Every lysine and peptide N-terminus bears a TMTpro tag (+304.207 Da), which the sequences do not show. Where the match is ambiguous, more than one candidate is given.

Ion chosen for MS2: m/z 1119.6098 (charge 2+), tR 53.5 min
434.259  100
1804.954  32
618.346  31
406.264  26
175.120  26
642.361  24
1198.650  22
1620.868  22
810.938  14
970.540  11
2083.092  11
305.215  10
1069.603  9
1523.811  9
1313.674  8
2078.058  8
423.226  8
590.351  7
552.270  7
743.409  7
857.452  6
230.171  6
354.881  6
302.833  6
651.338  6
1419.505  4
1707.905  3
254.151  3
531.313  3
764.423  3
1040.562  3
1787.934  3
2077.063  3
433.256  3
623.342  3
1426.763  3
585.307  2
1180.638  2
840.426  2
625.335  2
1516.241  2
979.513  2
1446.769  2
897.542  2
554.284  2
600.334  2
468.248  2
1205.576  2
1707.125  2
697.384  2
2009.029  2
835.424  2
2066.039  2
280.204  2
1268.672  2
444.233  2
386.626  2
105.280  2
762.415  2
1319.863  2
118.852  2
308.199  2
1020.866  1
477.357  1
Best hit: EPSPPIDEVINTPGVVDR (prob. 99%)
PTMs: only the fixed ones; Calculated mass: 2237.1864 Da; Error: +8.3 ppm; Explained intensity: 83%; Bond coverage: 13 of 17; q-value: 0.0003; Source protein: Importin subunit alpha-7 (Kpna6, O35345); Protein positions: 111-128; Protein's organism: Mus musculus; Measured neutral mass: 2237.205 Da; Residues the ladder does not order: P13-D17
Peak identities: 175.120 y1 +R; 642.361 y6; 743.409 y7 +T; 857.452 y8 +N; 970.540 y9 +I; 1069.603 y10 +V; 1198.650 y11 +E; 1313.674 y12 +D; 1426.763 y13 +I; 1523.811 y14 +P; 762.415 y14^2; 1620.868 y15 +P; 810.938 y15^2; 1707.905 y16 +S; 1804.954 y17 +P; 434.259 b1 +E; 531.313 b2 +P; 618.346 b3 +S; 1040.562 b7; 1268.672 b9 +EV; 625.335 y6-NH3; 840.426 y8-NH3; 1180.638 y11-H2O; 1787.934 y17-NH3; 600.334 b3-H2O; 697.384 b4-H2O; 406.264 a1; 590.351 a3; 254.151 internal-PGV; 308.199 internal-PPI; 423.226 internal-PPID; 468.248 internal-PGVVD; 552.270 internal-PPIDE; 554.284 internal-PIDEV; 651.338 internal-PPIDEV; 305.215 whole tag

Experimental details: Derived from Mus musculus. Sample details: run type: fraction series; material: white adipose tissue; fraction: basic pH reverse phase fraction 19. The proteins underwent trypsin digestion. Instrument: Q Exactive HF (fragmentation by HCD).